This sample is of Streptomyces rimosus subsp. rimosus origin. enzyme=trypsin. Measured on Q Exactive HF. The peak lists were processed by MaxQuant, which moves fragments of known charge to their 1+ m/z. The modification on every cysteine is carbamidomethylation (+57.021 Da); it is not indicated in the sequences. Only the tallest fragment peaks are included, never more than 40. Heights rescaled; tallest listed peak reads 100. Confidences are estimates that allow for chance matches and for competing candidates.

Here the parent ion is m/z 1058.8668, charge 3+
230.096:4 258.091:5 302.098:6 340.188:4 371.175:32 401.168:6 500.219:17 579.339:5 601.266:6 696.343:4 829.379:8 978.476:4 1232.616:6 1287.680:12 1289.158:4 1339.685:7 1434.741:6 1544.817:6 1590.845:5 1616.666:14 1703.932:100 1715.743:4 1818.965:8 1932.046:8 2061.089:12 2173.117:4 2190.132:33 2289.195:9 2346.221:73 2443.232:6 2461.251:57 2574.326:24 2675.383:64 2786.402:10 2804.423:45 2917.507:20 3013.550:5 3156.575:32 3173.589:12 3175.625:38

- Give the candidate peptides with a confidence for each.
  CPLETLDGVEEIDIRPGTQSGQSIPLHGR 0.99

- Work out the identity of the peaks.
  230.096  a2
258.091  b2
340.188  int(PLE)
371.175  b3
401.168  int(DGVE)
500.219  b4
579.339  y5
601.266  b5
696.343  b6-H2O
829.379  b7
1287.680  y24++
1434.741  y14
1590.845  y15
1703.932  y16
1818.965  y17
1932.046  y18
2061.089  y19
2173.117  y20-NH3
2190.132  y20
2289.195  y21
2346.221  y22
2443.232  y23-H2O
2461.251  y23
2574.326  y24
2675.383  y25
2786.402  y26-H2O
2804.423  y26
2917.507  y27

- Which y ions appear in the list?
  y5, y14, y15, y16, y17, y18, y19, y20, y21, y22, y23, y24, y25, y26 and y27.

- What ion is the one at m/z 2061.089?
  The signal at m/z 2061.089 is annotated y19: the last 19 residues (EIDIRPGTQSGQSIPLHGR), charge 1+.

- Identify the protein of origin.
  Chaperone protein DnaJ (dnaJ2, A0ABY3Z798), residues 283 to 311.